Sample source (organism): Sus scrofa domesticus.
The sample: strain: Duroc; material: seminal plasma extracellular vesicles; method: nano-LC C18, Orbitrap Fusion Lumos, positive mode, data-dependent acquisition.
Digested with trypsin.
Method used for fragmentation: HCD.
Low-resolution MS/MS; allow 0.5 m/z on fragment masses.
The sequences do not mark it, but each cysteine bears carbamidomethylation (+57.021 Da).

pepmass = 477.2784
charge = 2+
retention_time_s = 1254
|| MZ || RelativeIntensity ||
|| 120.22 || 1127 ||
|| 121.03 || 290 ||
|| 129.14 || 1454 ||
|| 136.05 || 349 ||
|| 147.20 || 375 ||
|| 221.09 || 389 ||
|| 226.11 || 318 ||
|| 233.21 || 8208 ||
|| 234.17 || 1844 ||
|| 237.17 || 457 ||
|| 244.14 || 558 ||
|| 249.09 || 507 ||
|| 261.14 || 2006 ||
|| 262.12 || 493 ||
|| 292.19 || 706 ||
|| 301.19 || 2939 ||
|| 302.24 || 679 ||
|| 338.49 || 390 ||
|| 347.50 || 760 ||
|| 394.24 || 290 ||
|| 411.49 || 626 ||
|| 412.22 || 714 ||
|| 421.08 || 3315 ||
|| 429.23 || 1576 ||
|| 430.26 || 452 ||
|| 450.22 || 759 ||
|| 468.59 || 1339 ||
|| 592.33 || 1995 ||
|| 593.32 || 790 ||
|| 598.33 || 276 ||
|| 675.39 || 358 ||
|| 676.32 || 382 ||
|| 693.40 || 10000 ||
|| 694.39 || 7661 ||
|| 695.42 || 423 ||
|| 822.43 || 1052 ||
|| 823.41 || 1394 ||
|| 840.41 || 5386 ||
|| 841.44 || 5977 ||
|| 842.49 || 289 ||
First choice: IFTYKGPK
ID confidence: 0.99
Elemental formula: C47H72N10O11; Monoisotopic mass: 952.5382 Da; Error: +4.2 ppm; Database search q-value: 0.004; Measured neutral mass: 952.542 Da; Peptide ends: one end was not made by the enzyme; Residues the ladder does not order: none
Explained peaks: 693.40 = y(6), 233.21 = a(2), 840.41 = y(7), 421.08 = y(7) 2+, 301.19 = y(3), 261.14 = b(2), 592.33 = y(5), 429.23 = y(4), 129.14 = y(1)-H2O, 823.41 = y(7)-NH3, 120.22 = F immonium, 822.43 = y(7)-H2O, 593.32 = y(5) 13C, 244.14 = y(2), 430.26 = y(4) 13C, 676.32 = y(6)-NH3, 147.20 = y(1), 675.39 = y(6)-H2O, 136.05 = Y immonium, 226.11 = y(2)-H2O